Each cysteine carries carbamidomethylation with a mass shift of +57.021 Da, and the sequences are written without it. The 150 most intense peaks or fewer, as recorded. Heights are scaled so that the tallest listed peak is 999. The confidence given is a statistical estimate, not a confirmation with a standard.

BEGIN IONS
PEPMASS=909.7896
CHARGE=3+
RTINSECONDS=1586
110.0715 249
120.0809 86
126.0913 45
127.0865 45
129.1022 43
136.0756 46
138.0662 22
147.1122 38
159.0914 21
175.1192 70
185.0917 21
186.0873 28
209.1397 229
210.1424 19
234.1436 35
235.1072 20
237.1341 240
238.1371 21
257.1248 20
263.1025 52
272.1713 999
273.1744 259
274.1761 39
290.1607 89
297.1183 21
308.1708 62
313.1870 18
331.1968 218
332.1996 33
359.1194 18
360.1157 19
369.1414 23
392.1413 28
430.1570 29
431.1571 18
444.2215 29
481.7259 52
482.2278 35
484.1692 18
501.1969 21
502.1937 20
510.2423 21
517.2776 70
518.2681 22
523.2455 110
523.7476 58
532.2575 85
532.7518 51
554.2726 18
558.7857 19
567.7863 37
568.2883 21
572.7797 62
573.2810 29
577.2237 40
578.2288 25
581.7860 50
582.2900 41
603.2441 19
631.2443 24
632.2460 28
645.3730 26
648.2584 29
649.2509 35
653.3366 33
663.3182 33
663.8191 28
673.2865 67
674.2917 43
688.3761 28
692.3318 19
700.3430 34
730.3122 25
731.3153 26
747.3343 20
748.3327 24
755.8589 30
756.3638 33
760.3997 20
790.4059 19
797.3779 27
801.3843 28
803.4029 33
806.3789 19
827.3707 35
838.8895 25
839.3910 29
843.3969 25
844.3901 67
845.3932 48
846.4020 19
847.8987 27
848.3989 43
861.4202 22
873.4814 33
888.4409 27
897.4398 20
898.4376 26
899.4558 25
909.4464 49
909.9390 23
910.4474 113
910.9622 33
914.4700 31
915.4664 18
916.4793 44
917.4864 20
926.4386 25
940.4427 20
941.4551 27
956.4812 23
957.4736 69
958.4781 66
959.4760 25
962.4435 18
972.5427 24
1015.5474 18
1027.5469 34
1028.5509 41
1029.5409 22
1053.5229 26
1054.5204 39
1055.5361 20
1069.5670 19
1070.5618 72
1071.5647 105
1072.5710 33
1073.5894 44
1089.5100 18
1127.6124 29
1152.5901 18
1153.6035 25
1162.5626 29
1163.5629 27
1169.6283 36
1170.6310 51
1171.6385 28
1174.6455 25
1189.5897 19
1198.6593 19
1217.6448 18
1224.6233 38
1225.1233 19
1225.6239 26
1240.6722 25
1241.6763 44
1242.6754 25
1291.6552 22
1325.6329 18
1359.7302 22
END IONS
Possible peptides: no confident match
Precursor neutral mass: 2726.347 Da

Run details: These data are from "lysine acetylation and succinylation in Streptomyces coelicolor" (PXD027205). Sample organism: Streptomyces coelicolor. Sample details: strain: M145; material: mycelium cells; medium: TSB with 50 mM glucose; time: log phase, 2 days. enzyme=trypsin. The fragmentation method was HCD, and the measurements were made on Q Exactive HF-X.